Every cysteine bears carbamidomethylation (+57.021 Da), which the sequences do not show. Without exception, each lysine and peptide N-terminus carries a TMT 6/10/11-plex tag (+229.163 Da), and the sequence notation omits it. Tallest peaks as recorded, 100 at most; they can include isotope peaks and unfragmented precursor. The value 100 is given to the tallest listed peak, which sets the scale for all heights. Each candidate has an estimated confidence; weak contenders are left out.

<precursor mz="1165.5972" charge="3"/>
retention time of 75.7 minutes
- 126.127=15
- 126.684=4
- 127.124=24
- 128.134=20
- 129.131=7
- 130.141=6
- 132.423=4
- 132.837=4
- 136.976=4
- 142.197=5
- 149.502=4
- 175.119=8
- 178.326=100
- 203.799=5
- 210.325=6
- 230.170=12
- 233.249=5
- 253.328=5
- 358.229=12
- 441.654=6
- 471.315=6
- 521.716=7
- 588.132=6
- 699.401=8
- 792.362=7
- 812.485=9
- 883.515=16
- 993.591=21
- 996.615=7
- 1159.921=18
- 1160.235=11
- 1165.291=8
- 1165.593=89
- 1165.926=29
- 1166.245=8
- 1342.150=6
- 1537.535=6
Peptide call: QLNNLALLCQNQGKYEEVEYYYQR
How sure: high
Runners-up: none
Molecular formula: C150[13C]8H242N38[15N]2O47S | Mass error: -0.2 ppm | Matched intensity: 58% | Cleavages seen: 8 of 23 | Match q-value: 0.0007 | Protein: Kinesin light chain 1 (KLC1, Q07866) | Residues: 341-364 | Precursor neutral mass: 3493.770 Da | Order not fixed by the main ion series: L8-E19, Y20-Q23
Assigned peaks: y1 (175.119); y5 (792.362); y19 2+ (1342.150); b1 (358.229); b2 (471.315); b4 (699.401); b5 (812.485); b6 (883.515); b7 (996.615); parent-NH3 3+ (1159.921); parent 3+ (1165.593); intact tag (230.170); reporter (126.127); reporter (127.124); reporter (128.134); reporter (129.131); reporter (130.141); parent 3+ isotope (1165.926)

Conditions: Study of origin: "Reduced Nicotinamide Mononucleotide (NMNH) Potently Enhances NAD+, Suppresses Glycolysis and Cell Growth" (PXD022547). The biological material was derived from Homo sapiens. Sample conditions: material: cultured cells. Proteolytic enzyme: trypsin. Which instrument and fragmentation? Orbitrap Fusion Lumos and HCD.